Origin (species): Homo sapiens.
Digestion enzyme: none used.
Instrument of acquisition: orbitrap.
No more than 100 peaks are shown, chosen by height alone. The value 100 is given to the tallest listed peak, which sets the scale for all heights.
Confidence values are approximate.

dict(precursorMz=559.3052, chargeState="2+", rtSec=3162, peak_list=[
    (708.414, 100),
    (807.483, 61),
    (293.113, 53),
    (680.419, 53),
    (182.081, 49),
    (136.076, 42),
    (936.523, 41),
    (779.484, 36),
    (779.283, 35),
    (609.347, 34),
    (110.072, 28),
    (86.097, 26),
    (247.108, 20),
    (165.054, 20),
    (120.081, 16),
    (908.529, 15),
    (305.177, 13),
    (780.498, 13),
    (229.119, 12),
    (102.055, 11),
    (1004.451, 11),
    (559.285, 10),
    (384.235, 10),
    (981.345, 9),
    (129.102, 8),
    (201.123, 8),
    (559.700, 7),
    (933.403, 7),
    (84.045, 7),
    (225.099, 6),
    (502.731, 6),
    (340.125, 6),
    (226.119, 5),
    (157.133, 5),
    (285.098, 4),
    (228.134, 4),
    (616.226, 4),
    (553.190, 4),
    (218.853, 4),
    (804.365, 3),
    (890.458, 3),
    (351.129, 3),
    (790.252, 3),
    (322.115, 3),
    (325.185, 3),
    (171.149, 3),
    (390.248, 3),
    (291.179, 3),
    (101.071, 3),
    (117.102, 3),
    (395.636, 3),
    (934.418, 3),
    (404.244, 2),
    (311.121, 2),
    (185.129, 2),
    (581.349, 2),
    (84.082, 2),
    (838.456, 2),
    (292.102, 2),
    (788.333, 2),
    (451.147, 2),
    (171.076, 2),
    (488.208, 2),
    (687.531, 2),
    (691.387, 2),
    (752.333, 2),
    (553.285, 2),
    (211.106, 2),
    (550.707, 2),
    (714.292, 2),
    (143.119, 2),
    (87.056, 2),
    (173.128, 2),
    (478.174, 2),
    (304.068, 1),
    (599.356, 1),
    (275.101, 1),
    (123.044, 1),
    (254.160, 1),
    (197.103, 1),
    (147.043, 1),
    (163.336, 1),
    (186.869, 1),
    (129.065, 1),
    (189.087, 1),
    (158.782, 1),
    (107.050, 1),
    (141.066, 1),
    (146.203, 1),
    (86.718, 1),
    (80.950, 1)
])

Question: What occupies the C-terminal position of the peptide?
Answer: It is tyrosine (Y).

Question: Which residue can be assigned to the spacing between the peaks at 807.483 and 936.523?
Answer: With a residue mass of 129.043, glutamate (E) matches the gap of 129.040.

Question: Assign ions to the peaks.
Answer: y1 +Y = 182.08, y2 +E = 311.12, b2 +VQ = 228.13, b3 +R = 384.24, b5 +PQ = 609.35, b5²⁺ = 305.18, b6 +V = 708.41, b7 +V = 807.48, b7²⁺ = 404.24, b8 +E = 936.52, y2-H2O = 293.11, b2-NH3 = 211.11, b6-NH3 = 691.39, a5 = 581.35, a6 = 680.42, a7 = 779.48, a8 = 908.53, int. VE-CO = 201.12, int. PQ = 226.12, int. VE = 229.12, int. RP = 254.16, int. PQV = 325.19, Imm-E-H2O = 84.05, Imm-Q = 101.07, Imm-E = 102.06, Imm-Y = 136.08

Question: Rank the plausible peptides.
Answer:
#1 VQRPQVVEY (prob. 99%)